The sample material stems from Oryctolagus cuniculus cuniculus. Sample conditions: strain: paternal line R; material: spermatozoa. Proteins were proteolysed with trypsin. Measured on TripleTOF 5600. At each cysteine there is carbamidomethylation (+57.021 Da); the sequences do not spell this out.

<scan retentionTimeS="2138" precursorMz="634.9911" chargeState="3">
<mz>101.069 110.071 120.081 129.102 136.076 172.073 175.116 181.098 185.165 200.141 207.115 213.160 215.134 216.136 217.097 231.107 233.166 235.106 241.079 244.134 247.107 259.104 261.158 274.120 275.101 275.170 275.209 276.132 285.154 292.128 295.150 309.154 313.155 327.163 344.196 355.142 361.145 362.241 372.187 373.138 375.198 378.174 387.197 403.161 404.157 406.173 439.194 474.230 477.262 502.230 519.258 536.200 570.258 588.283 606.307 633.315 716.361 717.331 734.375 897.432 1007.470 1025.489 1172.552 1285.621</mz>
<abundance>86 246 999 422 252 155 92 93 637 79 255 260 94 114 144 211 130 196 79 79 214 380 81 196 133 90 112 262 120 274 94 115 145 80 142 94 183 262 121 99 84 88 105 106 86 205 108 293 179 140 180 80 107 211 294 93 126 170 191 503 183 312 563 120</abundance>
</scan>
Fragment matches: 275.209 y2 +KK | 362.241 y3 +S | 477.262 y4 +D | 606.307 y5 +E | 734.375 y6 +Q | 897.432 y7 +Y | 1025.489 y8 +Q | 1172.552 y9 +F | 1285.621 y10 +L | 213.160 b2 +VI | 129.102 y1-H2O | 295.150 y5-NH3++ | 716.361 y6-H2O | 717.331 y6-NH3 | 1007.470 y8-H2O | 185.165 a2 | 172.073 int GN | 216.136 int SK | 217.097 int FS-H2O | 233.166 int IF-CO | 235.106 int FS | 259.104 int SGN | 261.158 int IF | 276.132 int FQ | 285.154 int GNL | 292.128 int QY | 372.187 int SGNL | 373.138 int QED | 406.173 int FSGN | 439.194 int FQY | 536.200 int YQED | 101.069 immonium Q | 120.081 immonium F | 136.076 immonium Y
Assignment: VIFSGNLFQYQEDSKK (prob. 0.99)
Mods: none
Molecular formula: C87H131N21O27
Matched intensity: 67%
Bond coverage: 10 of 15
Neutral mass: 1901.951 Da
Residues the ladder does not order: V1-I2, F3-N6